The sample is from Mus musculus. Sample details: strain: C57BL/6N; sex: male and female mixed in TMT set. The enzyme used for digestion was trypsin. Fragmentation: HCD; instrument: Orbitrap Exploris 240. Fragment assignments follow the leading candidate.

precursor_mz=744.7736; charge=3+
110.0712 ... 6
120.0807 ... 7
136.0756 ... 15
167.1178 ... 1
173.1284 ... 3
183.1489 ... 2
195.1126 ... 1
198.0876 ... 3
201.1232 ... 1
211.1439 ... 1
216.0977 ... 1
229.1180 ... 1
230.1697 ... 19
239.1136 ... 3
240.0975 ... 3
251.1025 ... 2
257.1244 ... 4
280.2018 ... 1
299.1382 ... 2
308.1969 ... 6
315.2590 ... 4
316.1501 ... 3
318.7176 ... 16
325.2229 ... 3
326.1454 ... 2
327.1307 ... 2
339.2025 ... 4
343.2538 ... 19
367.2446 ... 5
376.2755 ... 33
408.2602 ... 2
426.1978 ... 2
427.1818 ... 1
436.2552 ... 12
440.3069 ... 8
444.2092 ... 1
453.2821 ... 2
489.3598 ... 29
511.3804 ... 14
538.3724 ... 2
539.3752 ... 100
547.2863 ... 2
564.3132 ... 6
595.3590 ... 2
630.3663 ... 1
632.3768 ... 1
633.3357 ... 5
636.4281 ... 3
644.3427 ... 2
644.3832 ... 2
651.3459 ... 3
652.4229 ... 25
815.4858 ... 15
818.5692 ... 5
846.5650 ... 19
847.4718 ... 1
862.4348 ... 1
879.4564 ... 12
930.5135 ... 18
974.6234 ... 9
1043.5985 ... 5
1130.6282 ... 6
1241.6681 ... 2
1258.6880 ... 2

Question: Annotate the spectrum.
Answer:
ion	m/z
y1+ +K[+229.1629]	376.2755
y2+ +L	489.3598
y3+ +Y	652.4229
y4+ +Y	815.4858
y5+ +D	930.5135
y6+ +L	1043.5985
y7+ +S	1130.6282
y8+ +Q	1258.6880
y12++	847.4718
b1+ +[+229.1629]-L	343.2538
b2+ +P	440.3069
b3+ +V	539.3752
b4+ +P	636.4281
b6+ +PL	846.5650
b7+ +Q	974.6234
y8-NH3+	1241.6681
a1+	315.2590
a3+	511.3804
a6+	818.5692
internal-PP-CO	167.1178
internal-SL-CO	173.1284
internal-PL-CO	183.1489
internal-PP	195.1126
internal-QS-H2O	198.0876
internal-SL	201.1232
internal-PL	211.1439
internal-QS	216.0977
internal-LD	229.1180
internal-QQ	257.1244
internal-PPL	308.1969
internal-SLD	316.1501
internal-PLQ	339.2025
internal-PPLQ	436.2552
internal-QSLD	444.2092
internal-PPLQQ	564.3132
internal-PVPPLQ	632.3768
internal-PPLQQS	651.3459
immonium Y	136.0756
intact tag	230.1697

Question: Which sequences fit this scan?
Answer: [+229.1629]-LPVPPLQQSLDYYLK[+229.1629] (prob. 99%)

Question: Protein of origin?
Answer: Carnitine O-acetyltransferase (Crat, P47934), residues 38 to 52.

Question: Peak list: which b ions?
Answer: b1, b2, b3, b4, b6 and b7.

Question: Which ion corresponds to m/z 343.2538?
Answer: The peak at m/z 343.2538 is b1+: the first residue (L), charge 1+.

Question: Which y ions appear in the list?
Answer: y1, y2, y3, y4, y5, y6, y7, y8 and y12.